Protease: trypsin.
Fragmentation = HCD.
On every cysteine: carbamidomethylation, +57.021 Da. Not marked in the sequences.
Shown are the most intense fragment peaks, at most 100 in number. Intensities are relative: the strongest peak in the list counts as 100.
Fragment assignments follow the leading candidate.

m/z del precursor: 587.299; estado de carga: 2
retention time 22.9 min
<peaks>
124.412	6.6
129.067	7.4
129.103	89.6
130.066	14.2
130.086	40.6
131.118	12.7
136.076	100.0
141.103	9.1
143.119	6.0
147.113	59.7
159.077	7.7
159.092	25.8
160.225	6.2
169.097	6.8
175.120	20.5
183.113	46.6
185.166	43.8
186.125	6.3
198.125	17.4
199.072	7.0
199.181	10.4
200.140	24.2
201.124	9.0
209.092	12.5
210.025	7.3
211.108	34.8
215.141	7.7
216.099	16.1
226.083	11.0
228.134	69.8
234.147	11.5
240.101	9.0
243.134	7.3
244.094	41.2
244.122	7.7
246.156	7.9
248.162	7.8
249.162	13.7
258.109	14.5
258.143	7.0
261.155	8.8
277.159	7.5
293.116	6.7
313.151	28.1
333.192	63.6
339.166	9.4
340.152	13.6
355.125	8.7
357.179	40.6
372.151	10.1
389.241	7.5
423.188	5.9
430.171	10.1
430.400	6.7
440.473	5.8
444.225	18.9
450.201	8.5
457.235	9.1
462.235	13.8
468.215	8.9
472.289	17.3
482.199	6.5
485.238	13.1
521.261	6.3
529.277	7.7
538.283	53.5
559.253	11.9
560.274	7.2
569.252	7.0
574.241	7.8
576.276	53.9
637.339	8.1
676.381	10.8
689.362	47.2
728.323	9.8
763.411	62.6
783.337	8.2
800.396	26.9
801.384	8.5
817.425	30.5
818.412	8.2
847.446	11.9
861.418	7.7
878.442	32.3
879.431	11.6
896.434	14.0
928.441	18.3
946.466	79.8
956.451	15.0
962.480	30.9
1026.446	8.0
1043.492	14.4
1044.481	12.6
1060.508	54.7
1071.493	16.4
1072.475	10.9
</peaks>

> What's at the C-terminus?
Residue: lysine (K).

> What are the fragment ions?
{"y1-H2O": 129.103, "y7": 946.466, "b2": 228.134, "y2": 333.192, "y1": 147.113, "y8": 1060.508, "y4": 576.276, "y5": 689.362, "internal NE": 244.094, "y1-NH3": 130.086, "b3": 357.179, "b2-NH3": 211.108, "y6": 817.425, "y6-NH3": 800.396, "immonium W": 159.092, "a2": 200.140, "y3-H2O": 444.225, "internal NE-CO": 216.099, "internal EQ": 258.109, "y3": 462.235, "b3-NH3": 340.152, "b4": 485.238, "y4-NH3": 559.253, "internal NE-H2O": 226.083, "internal NEW": 430.171, "internal NEQ": 372.151, "b3-H2O": 339.166, "b4-NH3": 468.215}

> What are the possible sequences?
LNEQINEWK
Confidence: 99%